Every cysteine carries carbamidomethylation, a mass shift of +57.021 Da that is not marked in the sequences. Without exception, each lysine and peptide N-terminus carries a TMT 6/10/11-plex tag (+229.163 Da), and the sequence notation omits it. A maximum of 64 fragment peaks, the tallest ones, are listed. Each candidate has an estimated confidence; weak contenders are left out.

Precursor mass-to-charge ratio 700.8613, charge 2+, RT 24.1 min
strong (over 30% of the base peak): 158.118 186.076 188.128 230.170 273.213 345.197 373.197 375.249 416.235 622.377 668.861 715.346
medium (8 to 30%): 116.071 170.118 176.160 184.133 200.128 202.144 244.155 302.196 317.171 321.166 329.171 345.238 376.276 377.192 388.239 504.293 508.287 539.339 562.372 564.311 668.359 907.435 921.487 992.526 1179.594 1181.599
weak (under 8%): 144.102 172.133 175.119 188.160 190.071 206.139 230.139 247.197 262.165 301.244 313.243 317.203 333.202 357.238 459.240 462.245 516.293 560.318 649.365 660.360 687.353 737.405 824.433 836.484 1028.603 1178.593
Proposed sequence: DAPSDM[Oxidation]YK (very strong, 98%)
PTMs: oxidation on M6; Formula: C55[13C]8H99N11[15N]2O20S; Precursor error: +1.5 ppm; Cleavages seen: 5 of 7; Protein match: Calpain-3 (Capn3, Q64691); Organism: Mus musculus; Observed mass: 1399.708 Da
Fragment ions: 668.86 [parent-CH4SO(2+)]; 345.20 [b1]; 230.17 [intact tag]; 622.38 [y3-CH4SO]; 715.35 [b5]; 416.24 [b2]; 388.24 [a2]; 376.28 [y1]; 921.49 [y6-CH4SO]; 992.53 [y7-CH4SO]; 539.34 [y2]; 317.20 [a1]; 824.43 [y5-CH4SO]; 687.35 [a5]; 737.41 [y4-CH4SO]

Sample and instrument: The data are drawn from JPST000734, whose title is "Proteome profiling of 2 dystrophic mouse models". The sample was prepared from Mus musculus. Recorded for this sample: strain: C57BL/6 background; material: tibialis anterior muscle; health: mixed: healthy and Duchenne muscular dystrophy models; multiplexed genotypes: wild type, mdx, mdx52 (3 mice each); fraction: IEF fraction 24. The peptides come from proteins digested with trypsin. Fragmentation was carried out by HCD, with Q Exactive as the instrument.